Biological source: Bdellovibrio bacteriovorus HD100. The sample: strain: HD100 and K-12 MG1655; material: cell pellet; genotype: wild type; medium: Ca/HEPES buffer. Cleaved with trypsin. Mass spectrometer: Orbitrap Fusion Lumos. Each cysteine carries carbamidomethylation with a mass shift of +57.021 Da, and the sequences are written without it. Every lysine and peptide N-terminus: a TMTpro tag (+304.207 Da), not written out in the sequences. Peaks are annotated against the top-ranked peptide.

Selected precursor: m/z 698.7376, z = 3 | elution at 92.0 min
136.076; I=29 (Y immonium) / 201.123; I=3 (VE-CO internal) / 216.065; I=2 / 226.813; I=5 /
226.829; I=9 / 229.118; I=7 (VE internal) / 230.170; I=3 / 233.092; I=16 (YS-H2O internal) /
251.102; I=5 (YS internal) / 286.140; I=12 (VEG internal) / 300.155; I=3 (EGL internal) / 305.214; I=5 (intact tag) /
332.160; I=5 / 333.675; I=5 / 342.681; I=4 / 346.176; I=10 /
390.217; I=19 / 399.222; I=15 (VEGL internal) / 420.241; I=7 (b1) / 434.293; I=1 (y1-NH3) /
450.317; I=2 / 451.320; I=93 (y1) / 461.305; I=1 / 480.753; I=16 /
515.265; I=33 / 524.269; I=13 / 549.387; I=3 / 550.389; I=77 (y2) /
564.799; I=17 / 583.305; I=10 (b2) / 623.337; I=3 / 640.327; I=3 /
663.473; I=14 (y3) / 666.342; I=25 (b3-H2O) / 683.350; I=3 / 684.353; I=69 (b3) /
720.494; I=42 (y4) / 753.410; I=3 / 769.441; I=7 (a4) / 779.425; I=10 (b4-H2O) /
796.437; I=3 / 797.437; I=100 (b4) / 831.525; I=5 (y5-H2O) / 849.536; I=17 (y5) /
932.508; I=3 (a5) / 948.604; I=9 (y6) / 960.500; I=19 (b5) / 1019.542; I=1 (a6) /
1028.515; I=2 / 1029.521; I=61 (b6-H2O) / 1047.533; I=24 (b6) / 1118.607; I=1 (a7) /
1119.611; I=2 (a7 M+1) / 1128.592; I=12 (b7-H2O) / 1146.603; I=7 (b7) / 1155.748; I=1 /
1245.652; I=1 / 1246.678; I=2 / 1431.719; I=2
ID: DYTIYSVVEGLVK
How sure: very strong
Formula: C85[13C]14H158N16[15N]4O28
Explained intensity: 81%
Bonds covered: 12 of 12
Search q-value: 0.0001
From protein: Large ribosomal subunit protein bL27 (rpmA, Q6MGS4)
Protein positions: 56-68
Taxon: Bdellovibrio bacteriovorus